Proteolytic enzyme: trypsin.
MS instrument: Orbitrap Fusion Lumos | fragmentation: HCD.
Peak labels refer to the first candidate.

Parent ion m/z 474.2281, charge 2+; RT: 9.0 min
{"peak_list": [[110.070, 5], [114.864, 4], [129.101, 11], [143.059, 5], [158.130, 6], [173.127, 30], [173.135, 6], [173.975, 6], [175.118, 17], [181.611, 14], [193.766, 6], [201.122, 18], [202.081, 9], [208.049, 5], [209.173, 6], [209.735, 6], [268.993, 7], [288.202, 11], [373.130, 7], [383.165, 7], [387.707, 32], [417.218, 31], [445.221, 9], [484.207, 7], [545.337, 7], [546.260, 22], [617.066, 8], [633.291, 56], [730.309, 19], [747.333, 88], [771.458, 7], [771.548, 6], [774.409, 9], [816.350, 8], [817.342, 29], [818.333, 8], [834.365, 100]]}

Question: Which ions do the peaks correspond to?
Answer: 834.365 (y7), 747.333 (y6), 633.291 (y5), 417.218 (y3), 173.127 (a2), 817.342 (y7-NH3), 546.260 (y4), 730.309 (y6-NH3), 201.122 (b2), 175.118 (y1), 202.081 (int. SN), 816.350 (y7-H2O)

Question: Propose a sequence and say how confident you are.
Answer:
  LSNSEQNR | almost certain

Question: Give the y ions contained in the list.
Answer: y1, y3, y4, y5, y6 and y7.

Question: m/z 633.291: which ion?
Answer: m/z 633.291 is assigned as y5, that is, the last 5 residues (SEQNR), charge 1+.